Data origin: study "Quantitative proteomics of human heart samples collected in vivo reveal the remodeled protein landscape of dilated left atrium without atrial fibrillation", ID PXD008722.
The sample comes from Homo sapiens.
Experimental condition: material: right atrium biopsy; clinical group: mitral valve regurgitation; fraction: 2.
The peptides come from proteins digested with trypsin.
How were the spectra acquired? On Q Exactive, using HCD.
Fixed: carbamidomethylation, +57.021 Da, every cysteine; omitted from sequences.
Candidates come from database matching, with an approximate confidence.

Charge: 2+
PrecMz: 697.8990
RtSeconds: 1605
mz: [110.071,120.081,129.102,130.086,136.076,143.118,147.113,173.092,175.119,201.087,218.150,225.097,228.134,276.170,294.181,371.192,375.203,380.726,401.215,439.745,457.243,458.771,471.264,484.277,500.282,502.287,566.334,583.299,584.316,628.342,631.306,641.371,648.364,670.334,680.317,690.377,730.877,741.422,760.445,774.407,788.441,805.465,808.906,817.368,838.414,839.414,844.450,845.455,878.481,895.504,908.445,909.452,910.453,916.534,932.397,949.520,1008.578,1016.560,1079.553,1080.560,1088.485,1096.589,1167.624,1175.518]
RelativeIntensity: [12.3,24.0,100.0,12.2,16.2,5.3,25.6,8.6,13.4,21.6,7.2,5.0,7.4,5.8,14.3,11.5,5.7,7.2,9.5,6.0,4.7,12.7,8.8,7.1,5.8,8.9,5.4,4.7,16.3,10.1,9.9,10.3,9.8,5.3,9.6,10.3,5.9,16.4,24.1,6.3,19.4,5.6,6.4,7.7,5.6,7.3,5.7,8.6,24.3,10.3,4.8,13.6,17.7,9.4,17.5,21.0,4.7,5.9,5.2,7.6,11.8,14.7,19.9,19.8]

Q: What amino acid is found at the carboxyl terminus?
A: That is arginine (R).

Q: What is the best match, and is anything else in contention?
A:
1. VKAFAHLQVPER | confident, 99%

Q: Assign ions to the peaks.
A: H immonium 110.071, F immonium 120.081, y1 175.119, y3 401.215, y7^2 439.745, y4 500.282, y10^2 584.316, y5 628.342, y11^2 648.364, y6 741.422, y7 878.481, y8 949.520, y9-NH3 1079.553, y9 1096.589, y10 1167.624
Probably co-isolated: AEIGIAM(ox)GSGTAVAK/2 at m/z 696.36, with y1 147.113, b2 201.087, y2 218.150, b4 371.192, b5 484.277, y8 690.377, y10 908.445